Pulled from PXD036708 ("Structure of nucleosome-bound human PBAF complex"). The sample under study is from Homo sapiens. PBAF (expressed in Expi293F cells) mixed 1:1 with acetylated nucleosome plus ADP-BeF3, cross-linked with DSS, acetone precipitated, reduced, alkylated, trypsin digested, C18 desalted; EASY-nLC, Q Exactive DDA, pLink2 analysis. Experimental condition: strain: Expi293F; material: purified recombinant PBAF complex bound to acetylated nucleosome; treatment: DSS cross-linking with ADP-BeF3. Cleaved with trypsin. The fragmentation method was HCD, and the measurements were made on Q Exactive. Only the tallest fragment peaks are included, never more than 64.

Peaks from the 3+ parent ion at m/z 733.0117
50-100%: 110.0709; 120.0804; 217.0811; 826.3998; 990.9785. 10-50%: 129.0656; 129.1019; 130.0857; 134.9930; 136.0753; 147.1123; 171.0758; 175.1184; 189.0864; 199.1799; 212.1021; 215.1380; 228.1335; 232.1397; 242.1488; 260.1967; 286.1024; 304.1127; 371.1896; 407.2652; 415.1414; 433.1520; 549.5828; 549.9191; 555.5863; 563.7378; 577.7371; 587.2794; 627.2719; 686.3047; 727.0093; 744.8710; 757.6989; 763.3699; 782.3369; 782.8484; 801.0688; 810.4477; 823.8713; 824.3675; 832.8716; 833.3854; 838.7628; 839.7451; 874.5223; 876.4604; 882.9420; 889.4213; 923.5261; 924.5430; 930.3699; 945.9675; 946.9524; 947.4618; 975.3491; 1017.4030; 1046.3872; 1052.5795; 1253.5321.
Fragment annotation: 147.1123 is y1, 260.1967 is y2, 407.2652 is y3, 810.4477 is y6, 923.5261 is y7, 1052.5795 is y8, 744.8710 is y12(2+), 826.3998 is y13(2+), 882.9420 is y14(2+), 947.4618 is y15(2+), 990.9785 is y16(2+), 217.0811 is b2, 304.1127 is b3, 433.1520 is b4, 975.3491 is b8, 1046.3872 is b9, 129.1019 is y1-18, 130.0857 is y1-17, 286.1024 is b3-18, 415.1414 is b4-18, 189.0864 is a2, 727.0093 is precursor-18(3+), 242.1488 is internal LQ, 371.1896 is internal ELQ, 120.0804 is imm F, 136.0753 is imm Y
Peptide candidates: {"TDSEIYEDAVELQQFFIK plus a sodium ion in place of a proton (+21.982 Da), site not determined": "90%"}
Source protein: Protein polybromo-1 (PBRM1, Q86U86); Location: 857-874; Measured neutral mass: 2196.013 Da